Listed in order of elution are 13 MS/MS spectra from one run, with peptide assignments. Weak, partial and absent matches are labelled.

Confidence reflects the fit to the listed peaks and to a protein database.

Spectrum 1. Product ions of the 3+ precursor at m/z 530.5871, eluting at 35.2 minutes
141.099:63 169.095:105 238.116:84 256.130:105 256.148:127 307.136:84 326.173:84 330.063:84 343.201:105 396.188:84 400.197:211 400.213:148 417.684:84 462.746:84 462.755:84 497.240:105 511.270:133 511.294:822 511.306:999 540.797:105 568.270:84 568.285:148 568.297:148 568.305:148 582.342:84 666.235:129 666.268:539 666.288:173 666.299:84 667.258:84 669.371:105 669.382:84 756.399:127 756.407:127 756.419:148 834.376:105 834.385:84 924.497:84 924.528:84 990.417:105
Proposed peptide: RSSS[Phospho]PAPASSAPAPAR (confidence 60%); RSS[Phospho]SPAPASSAPAPAR (confidence 15%); RS[Phospho]SSPAPASSAPAPAR (confidence 10%)
Identified fragments under the best match: 511.294 is y5, 666.268 is b6, 400.197 is b4-98, 568.285 is b6-98, 256.148 is y5^2, 756.399 is y8, 256.130 is int PAS, 497.240 is b5-98, 669.371 is y7, 990.417 is b10-18, 417.684 is b8^2, 462.746 is y10^2, 582.342 is y6, 924.497 is y10

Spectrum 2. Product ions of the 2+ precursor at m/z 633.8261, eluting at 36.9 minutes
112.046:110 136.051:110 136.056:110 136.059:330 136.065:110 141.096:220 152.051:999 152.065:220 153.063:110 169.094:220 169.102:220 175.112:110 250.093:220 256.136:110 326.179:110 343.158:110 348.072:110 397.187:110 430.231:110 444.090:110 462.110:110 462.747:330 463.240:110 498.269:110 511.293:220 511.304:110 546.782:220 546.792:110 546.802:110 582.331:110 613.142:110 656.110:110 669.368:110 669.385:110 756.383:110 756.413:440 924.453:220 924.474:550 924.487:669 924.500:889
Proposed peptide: SSPAPASSAPAPAR (confidence 99%)
Modified residues: none | Matched intensity: 28% | Bond coverage: 8 of 13
Identified fragments: 924.487 is y10, 756.413 is y8, 462.747 is y10^2, 924.453 is b11, 326.179 is y3-17, 343.158 is b4, 498.269 is y11^2, 511.304 is y5, 546.792 is y12^2, 582.331 is y6, 669.368 is y7

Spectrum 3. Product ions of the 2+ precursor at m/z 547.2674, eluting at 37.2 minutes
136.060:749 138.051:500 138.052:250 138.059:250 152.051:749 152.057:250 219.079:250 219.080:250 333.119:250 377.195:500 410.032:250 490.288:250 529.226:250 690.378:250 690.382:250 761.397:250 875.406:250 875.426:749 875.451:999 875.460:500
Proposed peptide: AM[Oxidation]NAAEITEK (confidence 85%)
Modified residues: oxidation on M2 | Matched intensity: 28% | Bond coverage: 4 of 9 | Protein match: ADP-ribosylation factor (CHLRE_02g142687v5, A8IL29)
Identified fragments: 875.451 is y8, 219.079 is b2, 333.119 is b3, 490.288 is y4, 690.378 is y6, 761.397 is y7

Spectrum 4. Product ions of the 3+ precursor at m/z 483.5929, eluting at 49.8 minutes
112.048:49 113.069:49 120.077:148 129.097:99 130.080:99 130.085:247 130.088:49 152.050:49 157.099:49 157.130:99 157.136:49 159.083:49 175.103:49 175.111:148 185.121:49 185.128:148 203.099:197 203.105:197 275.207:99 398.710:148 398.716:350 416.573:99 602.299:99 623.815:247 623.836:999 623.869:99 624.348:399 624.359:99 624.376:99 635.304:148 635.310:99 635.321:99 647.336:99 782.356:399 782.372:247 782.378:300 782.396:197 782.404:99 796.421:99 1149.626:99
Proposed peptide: no reliable match

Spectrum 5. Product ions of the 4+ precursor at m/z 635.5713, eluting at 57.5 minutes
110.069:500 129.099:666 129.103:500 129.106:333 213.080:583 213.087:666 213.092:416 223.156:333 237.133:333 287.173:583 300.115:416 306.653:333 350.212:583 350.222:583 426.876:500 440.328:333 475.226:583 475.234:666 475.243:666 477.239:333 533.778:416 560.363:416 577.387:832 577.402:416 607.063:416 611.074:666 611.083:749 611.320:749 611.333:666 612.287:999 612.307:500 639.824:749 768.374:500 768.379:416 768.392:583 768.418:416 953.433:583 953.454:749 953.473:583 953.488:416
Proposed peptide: KVLVHIEEQSPDIGQGVHGMGT[Phospho]K (confidence 90%)
Modified residues: phosphorylation on T22 | Matched intensity: 45% | Bond coverage: 2 of 22 | Protein match: S-adenosylmethionine synthase (METM, A8HYU5)
Identified fragments: 612.287 is y6-98, 577.387 is b5, 611.320 is precursor-98^4 isotope, 639.824 is y13-98^2, 953.454 is y10-98, 475.234 is y5-98, 611.074 is precursor-98^4, 287.173 is y3-98, 350.222 is int LVH, 110.069 is imm H, 129.103 is y1-18, 533.778 is y11-98^2, 560.363 is b5-17, 768.379 is y8-98, 306.653 is y6-98^2, 440.328 is b4, 477.239 is y10-98^2

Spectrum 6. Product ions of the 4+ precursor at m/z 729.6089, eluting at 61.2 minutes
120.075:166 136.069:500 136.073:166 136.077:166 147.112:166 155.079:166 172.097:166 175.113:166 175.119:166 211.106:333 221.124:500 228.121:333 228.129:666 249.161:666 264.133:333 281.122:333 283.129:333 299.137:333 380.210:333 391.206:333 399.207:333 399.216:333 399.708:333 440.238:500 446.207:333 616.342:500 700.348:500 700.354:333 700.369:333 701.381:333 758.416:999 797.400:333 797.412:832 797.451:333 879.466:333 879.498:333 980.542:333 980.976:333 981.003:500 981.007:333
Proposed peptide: GGPGGSILSAGPERPASPY[Phospho]TGGAPPYGHAR as its M+1 isotope (confidence 25%); GGPGGSILSAGPERPAS[Phospho]PYTGGAPPYGHAR as its M+1 isotope (confidence 15%); GGPGGSILS[Phospho]AGPERPASPYTGGAPPYGHAR as its M+1 isotope (confidence 5%); GGPGGS[Phospho]ILSAGPERPASPYTGGAPPYGHAR as its M+1 isotope (confidence 5%)
Identified fragments under the best match: 797.412 is b10, 440.238 is y4, 399.207 is y7^2, 399.708 is y7^2 isotope, 700.354 is y6, 797.400 is y7, 136.077 is imm Y, 175.119 is y1

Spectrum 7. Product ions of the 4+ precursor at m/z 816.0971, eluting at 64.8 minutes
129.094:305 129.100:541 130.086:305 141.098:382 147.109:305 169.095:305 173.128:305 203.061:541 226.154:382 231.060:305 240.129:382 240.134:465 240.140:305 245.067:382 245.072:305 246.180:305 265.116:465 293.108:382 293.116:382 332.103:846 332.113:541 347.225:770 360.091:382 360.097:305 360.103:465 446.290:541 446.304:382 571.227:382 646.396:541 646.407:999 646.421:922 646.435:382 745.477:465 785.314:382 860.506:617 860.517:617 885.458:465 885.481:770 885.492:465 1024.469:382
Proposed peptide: SDEY[Phospho]EDDEEDDAPAAPKDDDVDVTVVTVK (confidence 80%); S[Phospho]DEYEDDEEDDAPAAPKDDDVDVTVVTVK (confidence 10%)
Protein match: Protein disulfide-isomerase (PDI, O48949)
Identified fragments under the best match: 646.407 is y6, 347.225 is y3, 860.506 is y8, 129.100 is y1-18, 203.061 is b2, 332.113 is b3, 240.134 is int APA, 360.103 is int EDD, 745.477 is y7, 446.304 is y4, 130.086 is y1-17, 147.109 is y1, 246.180 is y2

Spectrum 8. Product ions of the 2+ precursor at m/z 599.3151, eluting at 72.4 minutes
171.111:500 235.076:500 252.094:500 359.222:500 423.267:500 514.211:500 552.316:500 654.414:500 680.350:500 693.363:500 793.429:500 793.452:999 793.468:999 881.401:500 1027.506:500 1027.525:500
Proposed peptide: GLSM[Oxidation]LQEYLK (confidence 70%)
Identified fragments: 793.452 is y6, 171.111 is b2, 423.267 is y3, 680.350 is y5, 1027.506 is y8

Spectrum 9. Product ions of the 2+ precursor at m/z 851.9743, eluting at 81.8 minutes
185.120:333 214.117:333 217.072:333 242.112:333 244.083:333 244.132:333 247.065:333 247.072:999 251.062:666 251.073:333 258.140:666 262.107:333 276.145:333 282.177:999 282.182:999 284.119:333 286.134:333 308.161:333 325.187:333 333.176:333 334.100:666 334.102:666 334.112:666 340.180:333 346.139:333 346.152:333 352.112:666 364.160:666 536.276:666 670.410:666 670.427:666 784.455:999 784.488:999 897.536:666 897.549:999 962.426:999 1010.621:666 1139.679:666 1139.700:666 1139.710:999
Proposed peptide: ISM[Dioxidation]TVELINPIAIEK (confidence 40%)
Identified fragments: 282.182 is int PIA, 784.455 is y7, 258.140 is y2-18, 670.410 is y6, 897.536 is y8, 1010.621 is y9, 1139.679 is y10, 325.187 is int INP, 346.139 is b3-18

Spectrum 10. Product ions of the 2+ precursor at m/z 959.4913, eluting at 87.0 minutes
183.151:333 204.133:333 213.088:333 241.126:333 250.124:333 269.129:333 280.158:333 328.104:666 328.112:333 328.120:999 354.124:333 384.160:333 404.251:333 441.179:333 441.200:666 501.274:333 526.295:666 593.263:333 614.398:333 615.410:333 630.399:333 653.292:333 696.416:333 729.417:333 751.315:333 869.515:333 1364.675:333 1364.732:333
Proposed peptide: LPDDLPGNYGFDPLSLGK (confidence 90%)
Modified residues: none | Matched intensity: 27% | Bond coverage: 6 of 17
Identified fragments: 441.200 is b4, 183.151 is a2, 204.133 is y2, 328.112 is int PDD, 404.251 is y4, 614.398 is y6, 729.417 is y7, 1364.675 is y13

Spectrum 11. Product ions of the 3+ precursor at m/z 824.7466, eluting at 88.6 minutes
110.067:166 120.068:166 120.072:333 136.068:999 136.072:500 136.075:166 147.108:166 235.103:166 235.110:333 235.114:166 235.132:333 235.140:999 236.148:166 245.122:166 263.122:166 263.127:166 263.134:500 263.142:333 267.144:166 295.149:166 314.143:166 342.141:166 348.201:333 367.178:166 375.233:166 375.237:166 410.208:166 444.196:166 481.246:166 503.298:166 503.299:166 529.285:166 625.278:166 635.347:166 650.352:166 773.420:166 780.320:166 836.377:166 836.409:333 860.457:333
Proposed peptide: none found

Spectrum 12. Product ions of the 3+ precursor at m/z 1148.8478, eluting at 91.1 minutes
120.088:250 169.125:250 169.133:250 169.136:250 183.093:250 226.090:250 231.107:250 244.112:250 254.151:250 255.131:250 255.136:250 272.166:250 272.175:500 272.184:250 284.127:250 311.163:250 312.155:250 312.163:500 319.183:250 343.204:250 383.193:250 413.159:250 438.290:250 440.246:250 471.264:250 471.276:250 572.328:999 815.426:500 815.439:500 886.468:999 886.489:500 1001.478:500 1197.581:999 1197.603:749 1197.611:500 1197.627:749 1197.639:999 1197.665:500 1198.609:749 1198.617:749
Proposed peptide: FS[Phospho]QPVGLASWADDEDDDFTAPVDAGWTQAPR (confidence 35%); FSQPVGLAS[Phospho]WADDEDDDFTAPVDAGWTQAPR (confidence 15%); FSQPVGLASWADDEDDDFT[Phospho]APVDAGWTQAPR (confidence 5%)
Identified fragments under the best match: 886.468 is y8, 1197.603 is y11, 272.175 is y2, 815.426 is y7, 1001.478 is y9, 254.151 is int PVG, 312.155 is int PVD, 343.204 is y3, 383.193 is int APVD, 471.264 is y4

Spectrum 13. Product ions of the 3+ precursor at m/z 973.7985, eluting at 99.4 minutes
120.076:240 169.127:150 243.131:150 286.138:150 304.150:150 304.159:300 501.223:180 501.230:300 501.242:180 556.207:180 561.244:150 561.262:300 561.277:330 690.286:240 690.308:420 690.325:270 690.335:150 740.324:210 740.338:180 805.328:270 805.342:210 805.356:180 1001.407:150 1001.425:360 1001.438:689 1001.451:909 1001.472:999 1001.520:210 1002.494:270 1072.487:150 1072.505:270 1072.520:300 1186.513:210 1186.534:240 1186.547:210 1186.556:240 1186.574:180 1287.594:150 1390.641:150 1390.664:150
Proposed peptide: ESANGDLALMDAVLEGFNAPVDEGAEER (confidence 90%)
Modified residues: none | Matched intensity: 37% | Bond coverage: 9 of 27 | Protein match: Uncharacterized protein (CHLRE_05g233050v5, A8JG73)
Identified fragments: 1001.451 is y9, 690.308 is y6, 304.159 is y2, 501.230 is y9^2, 561.262 is y5, 805.328 is y7, 1072.505 is y20-18^2, 1186.534 is y11, 740.324 is b8-18, 556.207 is b6-18, 286.138 is int GDL, 1072.487 is y10, 1287.594 is b13, 1390.641 is y13

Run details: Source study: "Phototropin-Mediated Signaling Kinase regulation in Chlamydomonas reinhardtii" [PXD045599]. Derived from Chlamydomonas reinhardtii. Phosphoproteomics of Chlamydomonas reinhardtii wild type and phototropin mutant cells to find kinases in the phototropin signaling pathway. Cells were dark acclimated and then exposed to blue light. Cleavage enzyme: trypsin. Spectra were acquired on TripleTOF 5600.